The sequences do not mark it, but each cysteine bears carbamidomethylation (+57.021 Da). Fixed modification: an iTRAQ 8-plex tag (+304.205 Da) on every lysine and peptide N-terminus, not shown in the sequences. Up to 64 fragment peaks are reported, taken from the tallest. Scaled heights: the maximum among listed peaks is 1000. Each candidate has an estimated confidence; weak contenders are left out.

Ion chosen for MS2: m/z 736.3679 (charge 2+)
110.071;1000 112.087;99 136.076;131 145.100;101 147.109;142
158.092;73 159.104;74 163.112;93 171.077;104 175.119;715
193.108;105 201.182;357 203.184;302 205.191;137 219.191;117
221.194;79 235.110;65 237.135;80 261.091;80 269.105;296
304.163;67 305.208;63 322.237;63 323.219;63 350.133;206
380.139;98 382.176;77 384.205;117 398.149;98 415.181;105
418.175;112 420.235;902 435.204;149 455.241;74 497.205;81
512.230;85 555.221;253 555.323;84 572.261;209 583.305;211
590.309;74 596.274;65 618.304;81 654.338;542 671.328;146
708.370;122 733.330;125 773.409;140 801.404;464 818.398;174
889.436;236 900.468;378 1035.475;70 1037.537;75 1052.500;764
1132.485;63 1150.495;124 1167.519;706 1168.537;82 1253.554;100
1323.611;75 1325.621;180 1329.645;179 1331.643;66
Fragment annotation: 110.071 (immonium H) | 420.235 (b1) | 1052.500 (y8) | 175.119 (y1) | 654.338 (b3) | 801.404 (b4) | 900.468 (b5) | 269.105 (HM internal) | 889.436 (y7) | 583.305 (b2) | 572.261 (y4) | 818.398 (y6) | 435.204 (y3) | 671.328 (y5) | 773.409 (a4) | 136.076 (immonium Y) | 384.205 (FVH internal) | 418.175 (y3-NH3) | 112.087 (immonium R-NH3) | 398.149 (HME internal) | 380.139 (HME-H2O internal) | 237.135 (VH internal) | 261.091 (ME internal) | 382.176 (YAF internal) | 1037.537 (b6) | 455.241 (AFVH internal) | 158.092 (y1-NH3) | 1035.475 (y8-NH3) | 304.163 (y2) | 235.110 (YA internal)
Best hit: DYAFVHMER (0.99)
Elemental formula: C59[13C]7H98N17[15N]O18S; Theoretical neutral mass: 1470.7232 Da; Mass error: -1.4 ppm; Explained intensity: 62%; Bond coverage: 8 of 8; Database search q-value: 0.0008; Measured neutral mass: 1470.721 Da; Residues the ladder does not order: none

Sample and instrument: The sample derives from Capra hircus. Experimental condition: strain: Anhui white goat; material: ovary; itraq mix: prepubertal and pubertal ovaries. The sample was digested using trypsin. Instrument for these spectra: Q Exactive HF.